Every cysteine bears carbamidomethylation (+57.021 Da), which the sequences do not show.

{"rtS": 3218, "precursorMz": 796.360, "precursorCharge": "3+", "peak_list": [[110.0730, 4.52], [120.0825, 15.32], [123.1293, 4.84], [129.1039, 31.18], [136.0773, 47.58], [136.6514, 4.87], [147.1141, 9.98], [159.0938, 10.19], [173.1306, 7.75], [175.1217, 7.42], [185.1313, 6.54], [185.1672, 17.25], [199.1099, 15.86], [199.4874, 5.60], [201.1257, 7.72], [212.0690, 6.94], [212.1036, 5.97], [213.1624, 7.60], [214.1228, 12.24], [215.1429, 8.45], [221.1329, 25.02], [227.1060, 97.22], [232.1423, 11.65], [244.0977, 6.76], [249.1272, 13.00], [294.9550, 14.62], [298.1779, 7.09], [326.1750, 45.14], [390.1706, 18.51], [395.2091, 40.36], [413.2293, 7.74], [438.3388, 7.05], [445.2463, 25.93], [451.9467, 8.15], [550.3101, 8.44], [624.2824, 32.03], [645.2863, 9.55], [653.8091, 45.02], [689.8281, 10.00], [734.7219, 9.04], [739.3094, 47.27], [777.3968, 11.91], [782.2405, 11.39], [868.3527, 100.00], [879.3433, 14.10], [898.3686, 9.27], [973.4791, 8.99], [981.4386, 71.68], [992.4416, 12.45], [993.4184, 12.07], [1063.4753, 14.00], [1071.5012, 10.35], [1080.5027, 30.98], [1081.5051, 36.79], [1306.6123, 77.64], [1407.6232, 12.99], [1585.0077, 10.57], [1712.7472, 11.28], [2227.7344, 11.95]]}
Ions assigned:
- 175.1217: y1
- 232.1423: y2
- 395.2091: y3
- 624.2824: y5
- 739.3094: y6
- 868.3527: y7
- 981.4386: y8
- 1080.5027: y9
- 1306.6123: y11
- 653.8091: y11^2+
- 645.2863: y11-NH3^2+
- 879.3433: b7-H2O
- 992.4416: b8-H2O
- 1063.4753: b9-H2O
- 185.1313: int. LA
- 185.1672: int. VL-CO
- 199.1099: int. TP
- 213.1624: int. VL
- 227.1060: int. PE
- 326.1750: int. PEV
- 390.1706: int. PEY
- 120.0825: immonium F
- 136.0773: immonium Y
- 1081.5051: y9 M+1
Best hit: (ac)-FCGTPEYLAPEVLEDNDYGR
Est. probability: 90%
Formula: C105H151N25O37S; Explained intensity: 69%; Bond coverage: 9 of 19; Neutral mass: 2386.058 Da

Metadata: Organism: Homo sapiens. Tandem mass spectra were obtained by HCD.